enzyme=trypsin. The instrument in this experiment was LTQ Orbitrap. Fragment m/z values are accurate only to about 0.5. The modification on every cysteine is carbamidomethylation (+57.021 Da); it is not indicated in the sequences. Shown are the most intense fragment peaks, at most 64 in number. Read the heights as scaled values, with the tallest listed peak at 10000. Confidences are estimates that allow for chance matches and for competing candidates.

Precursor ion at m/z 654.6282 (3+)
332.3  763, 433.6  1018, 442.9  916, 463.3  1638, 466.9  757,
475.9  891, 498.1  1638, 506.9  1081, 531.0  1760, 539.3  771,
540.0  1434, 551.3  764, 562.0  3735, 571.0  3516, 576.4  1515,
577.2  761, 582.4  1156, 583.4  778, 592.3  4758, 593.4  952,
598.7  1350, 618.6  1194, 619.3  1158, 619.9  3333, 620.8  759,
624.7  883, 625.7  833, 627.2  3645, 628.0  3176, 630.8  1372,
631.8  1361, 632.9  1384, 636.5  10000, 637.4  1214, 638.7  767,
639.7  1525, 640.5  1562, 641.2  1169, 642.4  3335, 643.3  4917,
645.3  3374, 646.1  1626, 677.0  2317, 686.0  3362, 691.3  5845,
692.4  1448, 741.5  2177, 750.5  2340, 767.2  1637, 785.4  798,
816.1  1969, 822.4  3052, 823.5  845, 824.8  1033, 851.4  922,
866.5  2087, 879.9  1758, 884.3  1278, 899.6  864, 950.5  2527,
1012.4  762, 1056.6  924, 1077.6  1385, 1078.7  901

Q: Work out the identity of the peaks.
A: 332.3 = y3, 442.9 = b7^2, 463.3 = y4, 466.9 = y8-H2O^2, 475.9 = y8^2, 506.9 = b8^2, 540.0 = y9^2, 562.0 = b9-H2O^2 or y14-H2O^3, 571.0 = b9^2, 592.3 = y5, 593.4 = y5 isotope, 636.5 = b10^2, 677.0 = b11-H2O^2, 686.0 = b11^2, 691.3 = y6, 692.4 = y6 isotope, 741.5 = b12-H2O^2, 750.5 = b12^2, 785.4 = b6, 816.1 = b13^2, 822.4 = y7, 823.5 = y7 isotope, 851.4 = y14^2, 879.9 = b14^2, 884.3 = b7, 899.6 = b15-H2O^2, 950.5 = y8, 1012.4 = b8

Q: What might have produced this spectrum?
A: EMMHQQVQQMVEMQGK (confidence 0.99)

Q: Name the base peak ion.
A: Identity of m/z 636.5: b10^2 - the first 10 residues (EMMHQQVQQM), charge 2+.